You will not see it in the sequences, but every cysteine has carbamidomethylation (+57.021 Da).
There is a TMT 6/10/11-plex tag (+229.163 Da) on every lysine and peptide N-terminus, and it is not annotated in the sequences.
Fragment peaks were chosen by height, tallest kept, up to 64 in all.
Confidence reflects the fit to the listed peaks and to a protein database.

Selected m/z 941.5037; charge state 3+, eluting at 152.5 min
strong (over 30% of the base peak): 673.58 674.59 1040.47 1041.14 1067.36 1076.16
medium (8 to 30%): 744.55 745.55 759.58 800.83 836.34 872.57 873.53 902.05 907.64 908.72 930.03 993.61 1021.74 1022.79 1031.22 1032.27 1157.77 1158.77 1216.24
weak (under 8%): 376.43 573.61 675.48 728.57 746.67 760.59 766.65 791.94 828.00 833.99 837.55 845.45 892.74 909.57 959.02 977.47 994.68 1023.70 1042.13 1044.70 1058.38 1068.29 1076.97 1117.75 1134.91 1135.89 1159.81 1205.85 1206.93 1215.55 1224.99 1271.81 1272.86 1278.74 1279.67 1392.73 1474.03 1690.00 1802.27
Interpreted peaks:
376.43	y1
673.58	y4
744.55	y5
907.64	y6
1021.74	y7
1134.91	y8
1205.85	y9
573.61	b3
759.58	b4
872.57	b5
1044.70	b7
1157.77	b8
1271.81	b9
1040.47	b17²⁺
1117.75	y8-NH3
728.57	b11-H2O²⁺
892.74	b15-H2O²⁺
1031.22	b17-H2O²⁺
1158.77	b20-H2O²⁺
674.59	y4 13C
1135.89	y8 13C
1272.86	b9 13C
Assignment: TLEWIGDINSDGSAINYAPSIK
How sure: 0.99
Lower-ranked matches: n/a
Modified residues: only the fixed ones; Chemical formula: C121[13C]8H202N28[15N]2O40; Calculated mass: 2821.4904 Da; Intensity explained: 46%; Bonds covered: 13 of 21; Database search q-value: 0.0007; Order not shown by the fragments: T1-E3, G6-D7, S10-S13, P19-I21

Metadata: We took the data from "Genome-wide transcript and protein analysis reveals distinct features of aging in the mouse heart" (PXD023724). Derived from Mus musculus. Sample conditions: strain: Diversity Outbred; material: heart; mixed in run: 10 mice of ages 6, 12 and 18 months, both sexes. Protein digestion was performed with trypsin. The instrument was Orbitrap Fusion, and the fragmentation method was CID. Fragments were measured at unit resolution, so match them within 0.5 m/z.